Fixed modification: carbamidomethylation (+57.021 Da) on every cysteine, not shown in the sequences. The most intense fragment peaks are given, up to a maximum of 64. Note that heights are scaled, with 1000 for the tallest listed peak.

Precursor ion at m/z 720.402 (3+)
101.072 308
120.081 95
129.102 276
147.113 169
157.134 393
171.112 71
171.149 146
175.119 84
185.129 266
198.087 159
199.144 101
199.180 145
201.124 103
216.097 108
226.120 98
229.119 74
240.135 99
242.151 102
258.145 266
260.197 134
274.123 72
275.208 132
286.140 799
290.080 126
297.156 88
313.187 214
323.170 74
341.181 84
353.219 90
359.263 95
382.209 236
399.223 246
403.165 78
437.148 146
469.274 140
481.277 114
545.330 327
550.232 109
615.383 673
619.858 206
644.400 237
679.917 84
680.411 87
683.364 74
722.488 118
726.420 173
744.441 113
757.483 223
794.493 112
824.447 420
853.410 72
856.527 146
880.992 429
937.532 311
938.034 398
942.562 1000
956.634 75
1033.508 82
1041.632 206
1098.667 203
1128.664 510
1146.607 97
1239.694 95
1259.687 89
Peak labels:
m/z 101.072: immonium Q
m/z 120.081: immonium F
m/z 129.102: y1-H2O
m/z 147.113: y1
m/z 258.145: a3
m/z 275.208: y2
m/z 286.140: b3
m/z 341.181: PGSV internal
m/z 399.223: b4
m/z 403.165: LCE internal
m/z 437.148: CEF internal
m/z 469.274: PGSVK internal
m/z 550.232: LCEF internal
m/z 615.383: y6
m/z 679.917: y12++
m/z 726.420: y7-NH3
m/z 744.441: y13++
m/z 824.447: y14++
m/z 856.527: y8
m/z 880.992: y15++
m/z 937.532: y16++
m/z 938.034: y16++ isotope
m/z 1098.667: y10
Proposed sequence: DGIILCEFINKLQPGSVKK (0.99)
PTMs: only the fixed ones | Formula: C97H163N25O28S | Matched intensity: 46% | Bonds covered: 10 of 18 | Protein match: Calponin-1 (CNN1, P51911) | Order not fixed by the main ion series: D1-I3, F8-I9, N10-K11, L12-Q13, P14-V17

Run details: The sample was prepared from Homo sapiens. Sample details: material: prostate tissue, FFPE radical prostatectomy; extract: whole cell protein extract, FASP digest; method: super-SILAC spike-in, SAX fractionation, Q Exactive. The peptides result from digestion with trypsin. The technique used to fragment the peptides was HCD.